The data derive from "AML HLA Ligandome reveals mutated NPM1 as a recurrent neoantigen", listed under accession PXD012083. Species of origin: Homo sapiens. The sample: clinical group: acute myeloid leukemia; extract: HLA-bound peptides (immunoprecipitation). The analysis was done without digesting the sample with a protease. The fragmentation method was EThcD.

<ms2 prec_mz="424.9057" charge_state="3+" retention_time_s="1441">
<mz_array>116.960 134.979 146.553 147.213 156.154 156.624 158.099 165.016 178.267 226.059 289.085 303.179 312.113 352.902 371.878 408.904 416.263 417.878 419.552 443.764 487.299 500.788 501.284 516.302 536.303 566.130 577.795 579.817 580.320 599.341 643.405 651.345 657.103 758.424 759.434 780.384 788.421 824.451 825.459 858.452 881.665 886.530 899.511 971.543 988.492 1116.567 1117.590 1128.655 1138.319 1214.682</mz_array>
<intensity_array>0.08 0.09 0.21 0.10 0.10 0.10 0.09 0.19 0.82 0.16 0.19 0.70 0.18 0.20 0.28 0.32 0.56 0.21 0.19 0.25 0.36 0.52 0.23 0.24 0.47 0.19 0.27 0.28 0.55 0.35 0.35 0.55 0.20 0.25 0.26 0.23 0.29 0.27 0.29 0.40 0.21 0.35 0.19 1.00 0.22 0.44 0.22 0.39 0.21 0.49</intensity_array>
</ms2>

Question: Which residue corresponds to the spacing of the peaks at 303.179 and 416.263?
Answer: Between the peaks lies a gap of 113.084, matching leucine or isoleucine (L/I), for which the residue mass is 113.084.

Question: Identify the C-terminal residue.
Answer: Leucine or isoleucine, symbol L/I.

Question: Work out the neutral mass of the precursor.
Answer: That works out to 1271.695 Da: (m/z − 1.00728) × 3.

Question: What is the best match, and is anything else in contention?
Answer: ERLARDKNASL
Confidence in the match: confident

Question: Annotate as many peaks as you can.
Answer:
z8 858.452
z9 971.543
c2 303.179
c3 416.263
c4 487.299
c5 643.405
c6 758.424
c7 886.530
c7++ 443.764
c8++ 500.788
c9++ 536.303
c10++ 579.817
z10+H 1128.655

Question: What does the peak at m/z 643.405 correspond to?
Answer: Assignment for m/z 643.405: c5, i.e. the first 5 residues (ERLAR), charge 1+.

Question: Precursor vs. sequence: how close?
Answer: Error +0.5 ppm vs. calculated m/z 424.9055.